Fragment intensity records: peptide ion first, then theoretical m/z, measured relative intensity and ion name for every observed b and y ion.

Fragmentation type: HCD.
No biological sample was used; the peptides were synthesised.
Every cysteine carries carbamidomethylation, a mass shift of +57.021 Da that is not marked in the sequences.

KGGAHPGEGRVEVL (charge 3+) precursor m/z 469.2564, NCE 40
132.10/43 (y1)
186.12/2 (b2)
226.12/21 (b5^2+)
231.17/12 (y2)
243.15/3 (b3)
274.65/1 (b6^2+)
303.16/3 (b7^2+)
314.18/19 (b4)
451.24/50 (b5)
474.24/2 (b10^2+)
478.26/21 (y9^2+)
546.79/3 (y10^2+)
588.30/9 (b12^2+)
610.82/1 (y12^2+)
639.33/14 (y13^2+)
672.40/26 (y6)
801.45/17 (y7)
858.47/70 (y8)
955.52/100 (y9)

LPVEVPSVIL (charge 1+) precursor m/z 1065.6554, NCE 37
211.14/31 (b2)
245.19/5 (y2)
310.21/22 (b3)
439.26/100 (b4)
528.34/7 (y5)
538.32/14 (b5)
722.41/2 (b7)
952.57/2 (y9)

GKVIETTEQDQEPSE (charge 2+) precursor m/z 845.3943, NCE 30
148.06/2 (y1)
186.12/4 (b2)
235.09/20 (y2)
285.19/3 (b3)
332.15/100 (y3)
398.28/6 (b4)
461.19/4 (y4)
527.32/6 (b5)
628.37/4 (b6)
679.83/2 (b12^2+)
704.27/1 (y6)
729.41/2 (b7)
832.33/4 (y7)
858.46/4 (b8)
961.37/2 (y8)
986.52/5 (b9)
1101.54/6 (b10)
1229.60/6 (b11)
1358.64/31 (b12)

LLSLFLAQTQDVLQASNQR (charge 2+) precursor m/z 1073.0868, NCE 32
175.12/5 (y1)
227.18/14 (b2)
303.18/8 (y2)
314.21/27 (b3)
417.22/15 (y3)
427.29/7 (b4)
504.25/36 (y4)
574.36/19 (b5)
575.29/39 (y5)
687.44/5 (b6)
703.35/33 (y6)
816.43/51 (y7)
915.50/33 (y8)
916.49/4 (y16^2+)
1030.53/28 (y9)
1158.59/37 (y10)
1259.63/79 (y11)
1387.69/62 (y12)
1458.73/100 (y13)
1571.81/37 (y14)
1718.88/16 (y15)

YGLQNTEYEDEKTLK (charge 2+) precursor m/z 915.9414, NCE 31
147.11/20 (y1)
221.09/40 (b2)
260.20/9 (y2)
334.18/38 (b3)
361.24/31 (y3)
462.23/29 (b4)
489.34/33 (y4)
618.38/40 (y5)
685.33/9 (y11^2+)
733.41/25 (y6)
749.36/37 (y12^2+)
805.90/44 (y13^2+)
834.41/56 (y14^2+)
862.45/32 (y7)
1025.52/81 (y8)
1154.56/67 (y9)
1255.61/65 (y10)
1369.65/100 (y11)
1497.71/18 (y12)

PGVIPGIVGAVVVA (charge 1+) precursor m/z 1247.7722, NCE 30
155.08/14 (b2)
254.15/53 (b3)
367.23/100 (b4)
464.29/10 (b5)
521.31/33 (b6)
634.39/45 (b7)
733.46/46 (b8)
790.48/10 (b9)
861.52/43 (b10)
881.55/44 (y10)
960.59/49 (b11)
994.63/3 (y11)
1059.66/34 (b12)
1158.72/16 (b13)

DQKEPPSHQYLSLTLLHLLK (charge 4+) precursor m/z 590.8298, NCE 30
147.11/39 (y1)
187.14/18 (y3^2+)
244.09/46 (b2)
255.67/16 (y4^2+)
260.20/20 (y2)
312.22/25 (y5^2+)
368.76/21 (y6^2+)
372.19/15 (b3)
373.28/28 (y3)
419.28/39 (y7^2+)
460.22/16 (b8^2+)
501.23/59 (b4)
510.34/75 (y4)
524.25/31 (b9^2+)
542.27/16 (b14^3+)
575.88/5 (y10^2+)
588.35/8 (y15^3+)
605.78/34 (b10^2+)
620.70/57 (y16^3+)
623.42/100 (y5)
662.32/36 (b11^2+)
663.35/28 (b17^3+)
701.04/23 (b18^3+)
705.84/71 (b12^2+)
736.51/87 (y6)
762.38/38 (b13^2+)
782.37/8 (b7)
812.90/33 (b14^2+)
837.56/89 (y7)
869.44/8 (b15^2+)
882.01/5 (y15^2+)
925.99/13 (b16^2+)
930.54/31 (y16^2+)
950.64/15 (y8)
1037.67/34 (y9)
1150.76/5 (y10)

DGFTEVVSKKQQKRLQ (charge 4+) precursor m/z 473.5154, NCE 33
147.08/60 (y1)
173.06/24 (b2)
260.16/2 (y2)
320.12/5 (b3)
381.90/6 (y9^3+)
400.74/3 (y6^2+)
414.93/11 (y10^3+)
416.26/10 (y3)
421.17/3 (b4)
447.95/23 (y11^3+)
490.96/15 (y12^3+)
524.65/79 (y13^3+)
528.84/15 (y8^2+)
572.35/88 (y9^2+)
573.67/17 (y14^3+)
582.33/5 (b15^3+)
592.68/11 (y15^3+)
610.32/5 (b11^2+)
621.89/99 (y10^2+)
671.42/100 (y11^2+)
672.42/33 (y5)
735.94/40 (y12^2+)
786.47/22 (y13^2+)
800.47/9 (y6)
928.57/5 (y7)
1143.70/2 (y9)

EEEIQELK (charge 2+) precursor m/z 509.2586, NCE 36
147.11/77 (y1)
259.09/23 (b2)
260.20/100 (y2)
315.69/3 (y5^2+)
388.14/8 (b3)
389.24/47 (y3)
517.30/83 (y4)
629.28/3 (b5)
630.38/61 (y5)
759.42/51 (y6)
888.47/6 (y7)

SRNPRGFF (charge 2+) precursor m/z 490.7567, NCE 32
166.09/59 (y1)
244.14/26 (b2)
306.17/46 (b5^2+)
312.17/3 (y5^2+)
313.15/18 (y2)
334.68/11 (b6^2+)
358.18/39 (b3)
370.18/5 (y3)
408.22/23 (b7^2+)
447.24/10 (y7^2+)
526.28/5 (y4)
623.33/100 (y5)
737.37/100 (y6)